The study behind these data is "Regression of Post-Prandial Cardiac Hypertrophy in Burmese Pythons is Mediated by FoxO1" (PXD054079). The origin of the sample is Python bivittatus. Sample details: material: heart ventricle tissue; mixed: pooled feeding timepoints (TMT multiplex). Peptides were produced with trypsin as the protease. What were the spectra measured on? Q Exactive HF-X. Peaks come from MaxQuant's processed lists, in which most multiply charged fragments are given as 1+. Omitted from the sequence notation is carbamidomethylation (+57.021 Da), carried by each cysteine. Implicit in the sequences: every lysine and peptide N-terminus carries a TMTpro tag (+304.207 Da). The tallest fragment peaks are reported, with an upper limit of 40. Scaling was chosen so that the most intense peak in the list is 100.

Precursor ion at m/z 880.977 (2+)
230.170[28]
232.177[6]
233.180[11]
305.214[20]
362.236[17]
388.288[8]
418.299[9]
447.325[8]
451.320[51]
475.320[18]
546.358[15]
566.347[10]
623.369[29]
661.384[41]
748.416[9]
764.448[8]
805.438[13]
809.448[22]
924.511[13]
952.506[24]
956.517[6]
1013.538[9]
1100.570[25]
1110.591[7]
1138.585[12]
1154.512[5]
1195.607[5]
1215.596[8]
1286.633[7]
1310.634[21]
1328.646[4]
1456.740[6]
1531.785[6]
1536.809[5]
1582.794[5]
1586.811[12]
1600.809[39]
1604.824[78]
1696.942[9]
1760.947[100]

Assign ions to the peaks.
y1 +K 451.320
y2 +D 566.347
y3 +G 623.369
y4 +W 809.448
y5 +F 956.517
y6 +G 1013.538
y7 +S 1100.570
y8 +D 1215.596
y9 +A 1286.633
b1 +G 362.236
b2 +L 475.320
b3 +A 546.358
b4 +D 661.384
b5 +S 748.416
b6 +G 805.438
b7 +F 952.506
b8 +W 1138.585
b9 +G 1195.607
b10 +D 1310.634
a2 447.325
a7 924.511
a8 1110.591
parent 1760.947
whole tag 305.214

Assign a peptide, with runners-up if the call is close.
GLADSGFWGDK, probability 99%

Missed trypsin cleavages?
No site was missed.